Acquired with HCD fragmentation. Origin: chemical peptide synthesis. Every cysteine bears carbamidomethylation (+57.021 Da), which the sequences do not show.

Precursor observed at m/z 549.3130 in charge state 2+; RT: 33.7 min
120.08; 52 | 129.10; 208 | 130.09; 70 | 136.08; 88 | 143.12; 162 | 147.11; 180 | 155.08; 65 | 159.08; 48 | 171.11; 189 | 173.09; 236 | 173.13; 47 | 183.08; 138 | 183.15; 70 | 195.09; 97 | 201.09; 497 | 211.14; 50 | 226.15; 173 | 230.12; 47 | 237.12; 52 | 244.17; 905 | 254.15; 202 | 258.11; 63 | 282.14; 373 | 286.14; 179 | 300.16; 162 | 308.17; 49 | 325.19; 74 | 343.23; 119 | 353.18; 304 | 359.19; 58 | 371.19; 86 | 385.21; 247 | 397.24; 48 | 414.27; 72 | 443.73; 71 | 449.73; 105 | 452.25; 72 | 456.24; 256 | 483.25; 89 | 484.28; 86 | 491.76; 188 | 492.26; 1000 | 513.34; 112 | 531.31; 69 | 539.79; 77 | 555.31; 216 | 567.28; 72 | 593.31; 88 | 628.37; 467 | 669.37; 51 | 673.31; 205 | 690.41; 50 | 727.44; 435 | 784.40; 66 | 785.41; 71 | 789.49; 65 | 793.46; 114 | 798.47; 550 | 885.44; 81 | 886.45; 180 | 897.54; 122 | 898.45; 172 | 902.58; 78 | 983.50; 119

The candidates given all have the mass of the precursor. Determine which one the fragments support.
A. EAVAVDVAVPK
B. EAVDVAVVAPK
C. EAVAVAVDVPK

A
Match counts for b and y ions: 12 for A, 8 for B and 10 for C.

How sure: 99%
Explained peaks: 129.10 [y1-H2O], 130.09 [y1-NH3], 143.12 [AV-CO internal], 147.11 [y1], 171.11 [AV internal], 173.09 [a2], 183.08 [b2-H2O], 201.09 [b2], 226.15 [y2-H2O], 244.17 [y2], 282.14 [b3-H2O], 286.14 [AVD internal], 300.16 [b3], 343.23 [y3], 353.18 [b4-H2O], 371.19 [b4], 385.21 [VAVD internal], 414.27 [y4], 452.25 [b5-H2O], 513.34 [y5], 567.28 [b6-H2O], 628.37 [y6], 727.44 [y7], 798.47 [y8], 897.54 [y9]